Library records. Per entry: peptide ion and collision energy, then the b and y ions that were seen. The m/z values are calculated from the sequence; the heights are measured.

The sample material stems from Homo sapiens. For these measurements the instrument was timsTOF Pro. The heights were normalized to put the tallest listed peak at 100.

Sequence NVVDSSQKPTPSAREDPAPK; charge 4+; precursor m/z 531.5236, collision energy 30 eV
"244.17","100" [y2]
"412.26","76" [y4]
"515.25","59" [b5]
"584.80","87" [y11++]
"633.33","90" [y12++]
"697.38","78" [y13++]
"848.44","81" [y16++]
"856.42","54" [b16++]
"858.43","58" [b8]
"955.48","56" [b9]
"1067.55","74" [y10]
"1265.65","24" [y12]

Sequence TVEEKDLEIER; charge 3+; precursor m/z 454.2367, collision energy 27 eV
"417.25","52" [y3]
"451.75","52" [y7++]
"580.79","89" [y9++]
"587.30","73" [b5]
"659.37","100" [y5]
"774.40","18" [y6]
"902.49","41" [y7]

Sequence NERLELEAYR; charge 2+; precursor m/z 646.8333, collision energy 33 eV
"244.09","63" [b2]
"409.22","76" [y3]
"538.26","100" [y4]
"642.32","65" [b5]
"651.35","63" [y5]
"755.40","66" [b6]
"780.39","32" [y6]
"884.45","29" [b7]
"893.47","76" [y7]
"955.48","10" [b8]